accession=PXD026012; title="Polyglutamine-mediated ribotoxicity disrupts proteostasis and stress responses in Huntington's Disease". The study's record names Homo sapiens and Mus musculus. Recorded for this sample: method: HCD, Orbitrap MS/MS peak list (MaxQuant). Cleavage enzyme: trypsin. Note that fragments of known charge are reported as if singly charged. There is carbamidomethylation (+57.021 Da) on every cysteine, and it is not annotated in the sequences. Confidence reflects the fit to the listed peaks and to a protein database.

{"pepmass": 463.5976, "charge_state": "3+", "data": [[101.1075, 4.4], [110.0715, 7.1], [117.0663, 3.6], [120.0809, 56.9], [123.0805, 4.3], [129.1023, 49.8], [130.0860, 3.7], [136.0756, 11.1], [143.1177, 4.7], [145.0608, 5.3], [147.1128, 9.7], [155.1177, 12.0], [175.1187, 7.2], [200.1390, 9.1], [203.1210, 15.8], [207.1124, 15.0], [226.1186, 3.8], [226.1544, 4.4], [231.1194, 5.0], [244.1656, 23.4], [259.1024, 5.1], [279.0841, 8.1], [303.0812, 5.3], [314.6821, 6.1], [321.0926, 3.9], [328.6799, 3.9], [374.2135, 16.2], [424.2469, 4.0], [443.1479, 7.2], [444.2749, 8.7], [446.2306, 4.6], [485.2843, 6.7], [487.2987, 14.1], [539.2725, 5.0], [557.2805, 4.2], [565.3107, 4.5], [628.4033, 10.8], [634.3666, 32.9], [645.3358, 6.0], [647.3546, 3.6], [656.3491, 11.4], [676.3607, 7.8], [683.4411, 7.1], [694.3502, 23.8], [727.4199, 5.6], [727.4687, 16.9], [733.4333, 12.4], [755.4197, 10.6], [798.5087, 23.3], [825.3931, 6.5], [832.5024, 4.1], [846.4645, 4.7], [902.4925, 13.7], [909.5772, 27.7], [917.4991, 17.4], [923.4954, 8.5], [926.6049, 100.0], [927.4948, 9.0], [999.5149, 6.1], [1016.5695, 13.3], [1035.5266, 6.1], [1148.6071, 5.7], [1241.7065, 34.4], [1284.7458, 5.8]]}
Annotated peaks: 101.1075 = imm. K | 110.0715 = imm. H | 120.0809 = imm. F | 175.1187 = y1 | 207.1124 = a2 | 328.6799 = b6++ | 374.2135 = y3 | 485.2843 = y8++ | 487.2987 = y4 | 539.2725 = b5-H2O | 557.2805 = b5 | 634.3666 = y5 | 656.3491 = b6 | 727.4199 = a7 | 733.4333 = y6 | 755.4197 = b7 | 832.5024 = y7 | 902.4925 = b8 | 1241.7065 = y11
Candidate peptides:
* FSGKHVVFIAQR (prob. 0.99)
Modifications: none
Elemental formula: C65H101N19O15
Calculated monoisotopic mass: 1387.7725 Da
Precursor mass error: -1.1 ppm
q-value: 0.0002
Protein match: Small ribosomal subunit protein eS7 (RPS7, P62081)
Protein's organism: Homo sapiens